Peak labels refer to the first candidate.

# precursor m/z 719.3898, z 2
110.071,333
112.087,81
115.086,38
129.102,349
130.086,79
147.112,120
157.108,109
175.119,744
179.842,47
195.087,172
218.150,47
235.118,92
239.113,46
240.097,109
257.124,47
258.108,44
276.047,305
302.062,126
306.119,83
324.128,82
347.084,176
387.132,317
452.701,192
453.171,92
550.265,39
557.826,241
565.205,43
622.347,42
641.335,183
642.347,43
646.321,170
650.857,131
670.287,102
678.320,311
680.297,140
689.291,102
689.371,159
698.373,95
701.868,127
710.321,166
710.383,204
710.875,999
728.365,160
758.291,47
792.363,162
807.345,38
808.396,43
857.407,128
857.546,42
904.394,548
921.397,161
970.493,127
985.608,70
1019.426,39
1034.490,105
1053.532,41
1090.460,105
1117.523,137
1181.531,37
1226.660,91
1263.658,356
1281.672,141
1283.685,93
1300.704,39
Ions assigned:
m/z 175.119: y(1)
m/z 857.546: y(6)
m/z 985.608: y(7)
m/z 557.826: y(8)++
m/z 622.347: y(9)++
m/z 1300.704: y(10)
m/z 650.857: y(10)++
m/z 195.087: b(2)
m/z 324.128: b(3)
m/z 453.171: b(4)
m/z 680.297: b(6)
m/z 808.396: b(7)
m/z 1263.658: b(10)
m/z 157.108: y(1)-H2O
m/z 1226.660: y(9)-NH3
m/z 1283.685: y(10)-NH3
m/z 642.347: y(10)-NH3++
m/z 306.119: b(3)-H2O
m/z 710.383: p-H2O++
m/z 710.875: p-NH3++
m/z 240.097: EQ-H2O internal
m/z 258.108: EQ internal
m/z 110.071: imm. H
m/z 112.087: imm. R-NH3
Best candidate: HGEEQVKIWRR (99%)
Elemental formula: C63H100N22O17
Mass error: +1.0 ppm
Explained intensity: 45%
Source protein: Phosphoglycerate mutase 2 (PGAM2, P15259)
Position in protein: 107-117
Order not fixed by the main ion series: I8-R10
Likely co-fragmented peptide: QQM(ox)LENQM(ox)EVR, charge 2, m/z 719.33; its peaks: b(2) 257.124, y(4) 550.265, y(5) 678.320, y(6) 792.363, y(8) 1034.490, y(9) 1181.531

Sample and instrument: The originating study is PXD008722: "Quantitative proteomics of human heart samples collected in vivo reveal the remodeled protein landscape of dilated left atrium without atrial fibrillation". Species sampled: Homo sapiens. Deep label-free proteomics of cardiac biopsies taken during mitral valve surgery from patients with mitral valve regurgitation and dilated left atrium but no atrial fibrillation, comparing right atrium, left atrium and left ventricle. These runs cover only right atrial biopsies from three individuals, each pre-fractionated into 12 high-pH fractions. The sample: material: right atrium biopsy; clinical group: mitral valve regurgitation; fraction: 12. Enzyme: trypsin. Spectra were acquired by HCD fragmentation; the instrument was Q Exactive.